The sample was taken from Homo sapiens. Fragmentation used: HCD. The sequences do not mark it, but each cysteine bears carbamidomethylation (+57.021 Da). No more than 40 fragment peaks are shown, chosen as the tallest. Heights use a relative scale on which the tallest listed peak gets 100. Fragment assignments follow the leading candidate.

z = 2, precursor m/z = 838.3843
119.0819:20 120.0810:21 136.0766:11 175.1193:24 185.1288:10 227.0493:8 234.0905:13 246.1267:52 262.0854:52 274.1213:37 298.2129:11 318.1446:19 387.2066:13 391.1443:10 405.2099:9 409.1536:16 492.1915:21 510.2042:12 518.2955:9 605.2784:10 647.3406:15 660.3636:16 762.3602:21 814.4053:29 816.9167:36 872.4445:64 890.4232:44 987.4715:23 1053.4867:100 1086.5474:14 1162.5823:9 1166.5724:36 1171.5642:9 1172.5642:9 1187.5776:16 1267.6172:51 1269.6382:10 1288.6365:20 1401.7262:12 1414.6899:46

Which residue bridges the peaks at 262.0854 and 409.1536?
It works out to 147.0682, which fits phenylalanine (F) (residue mass 147.0684).

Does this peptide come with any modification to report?
No, nothing to report.

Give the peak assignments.
175.1193 (y(1) +R) | 405.2099 (y(3) +TE) | 518.2955 (y(4) +I) | 647.3406 (y(5) +E) | 762.3602 (y(6) +D) | 890.4232 (y(7) +Q) | 1053.4867 (y(8) +Y) | 1166.5724 (y(9) +L) | 1267.6172 (y(10) +T) | 1414.6899 (y(11) +F) | 262.0854 (b(2) +TC) | 409.1536 (b(3) +F) | 510.2042 (b(4) +T) | 391.1443 (b(3)-H2O) | 492.1915 (b(4)-H2O) | 605.2784 (b(5)-H2O) | 234.0905 (a(2)) | 120.0810 (F immonium) | 136.0766 (Y immonium)

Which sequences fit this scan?
TCFTLYQDEITER - confident

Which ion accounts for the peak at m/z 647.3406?
m/z 647.3406 corresponds to y(5), i.e. the last 5 residues (EITER), charge 1+.